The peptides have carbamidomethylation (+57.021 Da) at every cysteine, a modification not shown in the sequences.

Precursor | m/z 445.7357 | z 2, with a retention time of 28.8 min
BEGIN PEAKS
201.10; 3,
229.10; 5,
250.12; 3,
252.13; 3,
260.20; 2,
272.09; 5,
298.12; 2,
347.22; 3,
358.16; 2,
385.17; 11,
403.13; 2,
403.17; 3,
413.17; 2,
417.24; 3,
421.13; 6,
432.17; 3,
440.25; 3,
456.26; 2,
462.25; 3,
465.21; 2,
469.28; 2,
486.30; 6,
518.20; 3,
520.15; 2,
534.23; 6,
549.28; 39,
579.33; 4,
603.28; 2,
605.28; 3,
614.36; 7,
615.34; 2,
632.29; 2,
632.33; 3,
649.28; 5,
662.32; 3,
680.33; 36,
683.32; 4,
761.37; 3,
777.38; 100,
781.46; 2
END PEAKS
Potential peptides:
  IPMSDSLK [0.99]
Error: -1.2 ppm
Assignments: 260.20 (y2); 347.22 (y3); 462.25 (y4); 549.28 (y5); 680.33 (y6); 777.38 (y7); 662.32 (y6-H2O); 201.10 (int. PM-CO); 229.10 (int. PM); 421.13 (int. MSDS)

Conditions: This one is from Flavobacterium johnsoniae. Sample details: medium: CYE medium. The sample was digested using trypsin. Note that the instrument was timsTOF Pro.